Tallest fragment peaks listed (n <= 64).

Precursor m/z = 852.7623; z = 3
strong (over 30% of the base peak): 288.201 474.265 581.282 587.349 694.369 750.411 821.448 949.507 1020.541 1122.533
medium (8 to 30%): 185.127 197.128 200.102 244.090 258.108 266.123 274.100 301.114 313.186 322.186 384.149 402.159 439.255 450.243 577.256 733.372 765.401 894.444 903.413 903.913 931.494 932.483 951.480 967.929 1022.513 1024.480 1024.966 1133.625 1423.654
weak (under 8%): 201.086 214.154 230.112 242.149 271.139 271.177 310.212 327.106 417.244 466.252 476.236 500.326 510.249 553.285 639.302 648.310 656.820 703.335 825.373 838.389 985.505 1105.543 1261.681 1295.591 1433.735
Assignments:
- 288.201: y2 +LR
- 417.244: y3 +E
- 474.265: y4 +G
- 587.349: y5 +I
- 750.411: y6 +Y
- 821.448: y7 +A
- 949.507: y8 +Q
- 1020.541: y9 +A
- 1133.625: y10 +L
- 1261.681: y11 +Q
- 1433.735: y13 +GD
- 185.127: b2 +LA
- 322.186: b3 +H
- 450.243: b4 +Q
- 581.282: b5 +M
- 694.369: b6 +I
- 765.401: b7 +A
- 894.444: b8 +E
- 476.236: b9++ +G
- 1022.513: b10 +A
- 1295.591: b13 +TGD
- 648.310: b13++
- 1423.654: b14 +Q
- 271.177: y2-NH3
- 931.494: y8-H2O
- 932.483: y8-NH3
- 466.252: y8-H2O++
- 1105.543: b11-H2O
- 639.302: b13-H2O++
- 703.335: b14-H2O++
- 553.285: a5
- 200.102: int. AQ
- 201.086: int. AE
- 214.154: int. QL-CO
- 230.112: int. GAT
- 242.149: int. QL
- 244.090: int. DQ
- 258.108: int. AEG
- 266.123: int. HQ
- 271.139: int. AQA
- 274.100: int. TGD
- 301.114: int. GDQ
- 313.186: int. QLA
- 402.159: int. TGDQ
- 510.249: int. HQMI
Peptide candidates:
  LAHQMIAEGATGDQLAQAYIGELR (almost certain)
Mods: none
Calculated monoisotopic mass: 2555.2802 Da
Precursor mass error: -5.9 ppm
Share of listed intensity explained: 82%
Protein match: Putative Oligoendopeptidase F (NITMOv2_3603, A0A0K2GGB6)
Location: 474-497
Precursor neutral mass: 2555.265 Da
Order not fixed by the main ion series: L1-A2, G12-D13, L23-R24

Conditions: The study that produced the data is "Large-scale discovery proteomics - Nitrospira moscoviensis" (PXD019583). Source organism: Nitrospira moscoviensis. Experimental condition: run type: fraction series; strain: M-1; genome: NZ_CP011801.1; material: cells; medium: NOB mineral salts medium with nitrite; setting: membrane bioreactor, steady state; extract: soluble protein fraction, high pH reversed-phase fractionated; fraction: high pH fraction 6. Protein cleavage by trypsin. Which instrument? Q Exactive.